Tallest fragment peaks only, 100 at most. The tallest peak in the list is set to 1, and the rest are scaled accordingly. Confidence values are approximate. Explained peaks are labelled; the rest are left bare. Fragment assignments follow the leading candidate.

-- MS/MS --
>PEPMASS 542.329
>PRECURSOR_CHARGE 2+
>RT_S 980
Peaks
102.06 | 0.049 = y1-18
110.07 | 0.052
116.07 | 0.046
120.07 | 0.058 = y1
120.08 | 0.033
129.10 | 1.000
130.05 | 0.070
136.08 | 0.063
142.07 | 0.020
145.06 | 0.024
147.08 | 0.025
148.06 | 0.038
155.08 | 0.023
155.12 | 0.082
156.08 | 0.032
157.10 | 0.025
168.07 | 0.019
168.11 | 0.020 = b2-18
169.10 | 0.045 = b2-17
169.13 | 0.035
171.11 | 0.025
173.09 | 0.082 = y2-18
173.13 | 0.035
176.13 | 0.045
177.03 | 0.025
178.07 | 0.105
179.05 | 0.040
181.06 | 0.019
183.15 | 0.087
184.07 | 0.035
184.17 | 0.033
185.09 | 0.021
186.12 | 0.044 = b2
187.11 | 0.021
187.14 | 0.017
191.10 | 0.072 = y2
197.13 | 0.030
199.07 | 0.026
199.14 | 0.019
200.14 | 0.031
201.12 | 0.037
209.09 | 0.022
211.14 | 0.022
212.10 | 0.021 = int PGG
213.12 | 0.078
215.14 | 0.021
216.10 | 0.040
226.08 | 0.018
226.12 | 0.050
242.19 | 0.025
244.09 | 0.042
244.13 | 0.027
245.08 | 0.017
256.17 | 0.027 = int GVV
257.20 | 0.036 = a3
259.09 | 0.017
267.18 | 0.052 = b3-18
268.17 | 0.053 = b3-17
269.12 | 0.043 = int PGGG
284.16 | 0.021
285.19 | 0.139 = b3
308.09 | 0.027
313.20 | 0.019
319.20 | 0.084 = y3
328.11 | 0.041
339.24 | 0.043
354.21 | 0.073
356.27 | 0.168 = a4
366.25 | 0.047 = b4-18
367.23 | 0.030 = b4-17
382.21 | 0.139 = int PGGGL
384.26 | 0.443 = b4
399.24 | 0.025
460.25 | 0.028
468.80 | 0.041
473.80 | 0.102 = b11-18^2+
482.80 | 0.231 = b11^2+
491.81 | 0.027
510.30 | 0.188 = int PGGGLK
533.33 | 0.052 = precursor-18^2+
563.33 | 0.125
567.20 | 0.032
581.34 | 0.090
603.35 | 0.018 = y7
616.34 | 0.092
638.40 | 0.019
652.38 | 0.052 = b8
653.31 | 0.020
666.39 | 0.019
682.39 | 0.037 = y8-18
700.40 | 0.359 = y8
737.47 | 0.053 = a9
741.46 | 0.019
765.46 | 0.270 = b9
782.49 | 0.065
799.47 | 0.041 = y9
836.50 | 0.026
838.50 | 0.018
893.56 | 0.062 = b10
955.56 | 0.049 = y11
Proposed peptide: KGVVPGGGLKAT
Posterior probability: 0.99
Elemental formula: C48H86N14O14 | Bond coverage: 9 of 11 | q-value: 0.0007

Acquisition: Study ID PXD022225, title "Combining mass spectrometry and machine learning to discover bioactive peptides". The sample originates from Mus musculus. These peptides were analyzed without prior protease digestion. MS/MS fragmentation: HCD.